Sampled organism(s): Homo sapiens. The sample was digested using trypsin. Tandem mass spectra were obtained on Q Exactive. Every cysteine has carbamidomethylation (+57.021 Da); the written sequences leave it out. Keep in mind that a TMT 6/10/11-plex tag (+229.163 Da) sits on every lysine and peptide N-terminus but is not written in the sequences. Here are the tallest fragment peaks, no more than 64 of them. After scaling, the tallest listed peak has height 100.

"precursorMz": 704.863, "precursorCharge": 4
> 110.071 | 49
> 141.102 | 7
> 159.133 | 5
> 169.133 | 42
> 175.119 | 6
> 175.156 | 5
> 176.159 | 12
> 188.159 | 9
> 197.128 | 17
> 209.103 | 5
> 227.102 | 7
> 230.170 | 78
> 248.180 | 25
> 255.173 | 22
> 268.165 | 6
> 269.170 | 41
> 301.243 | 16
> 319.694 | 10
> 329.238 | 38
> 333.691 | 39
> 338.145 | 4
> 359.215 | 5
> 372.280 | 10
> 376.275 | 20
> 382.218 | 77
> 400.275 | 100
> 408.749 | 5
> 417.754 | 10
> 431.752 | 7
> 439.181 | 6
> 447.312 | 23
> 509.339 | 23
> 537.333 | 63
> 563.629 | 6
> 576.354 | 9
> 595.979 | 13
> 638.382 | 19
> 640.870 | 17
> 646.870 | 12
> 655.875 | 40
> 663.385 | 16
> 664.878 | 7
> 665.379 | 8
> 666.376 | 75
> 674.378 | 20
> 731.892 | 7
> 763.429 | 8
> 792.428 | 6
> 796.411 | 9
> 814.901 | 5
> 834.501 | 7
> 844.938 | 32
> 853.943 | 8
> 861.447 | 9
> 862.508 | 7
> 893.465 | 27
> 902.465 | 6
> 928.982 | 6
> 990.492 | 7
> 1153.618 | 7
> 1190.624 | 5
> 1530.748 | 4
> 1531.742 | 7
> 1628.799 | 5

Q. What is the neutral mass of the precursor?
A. Neutral mass: 2815.423 Da; formula: (m/z − 1.00728) × 4.

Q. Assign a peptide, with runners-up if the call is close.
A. VAHEPVAPPEDKES[+79.9663]ESEAK - 99%

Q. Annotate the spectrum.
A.
110.071  imm(H)
169.133  internal-PV-CO
197.128  internal-PV
209.103  internal-AH
227.102  internal-EP
230.170  intact tag
268.165  internal-PVA
269.170  b3²⁺
301.243  a1
329.238  b1
333.691  b4²⁺
338.145  internal-AHE
372.280  a2
376.275  y1
382.218  b5²⁺
400.275  b2
431.752  b6²⁺
439.181  internal-PPED
447.312  y2
509.339  a3
537.333  b3
576.354  y3
638.382  a4
663.385  y4
666.376  b4
674.378  y8-H3PO4²⁺
731.892  y9-H3PO4²⁺
763.429  b5
792.428  y5
796.411  y10-H3PO4²⁺
844.938  y11-H3PO4²⁺
861.447  y6-H3PO4
893.465  y12-H3PO4²⁺
928.982  y13-H3PO4²⁺
990.492  y7-H3PO4

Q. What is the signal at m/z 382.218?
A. The signal at m/z 382.218 is annotated b5²⁺: the first 5 residues (VAHEP), charge 2+.

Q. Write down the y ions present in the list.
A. y1, y2, y3, y4 and y5.

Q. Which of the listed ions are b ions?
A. b1, b2, b3, b4, b5 and b6.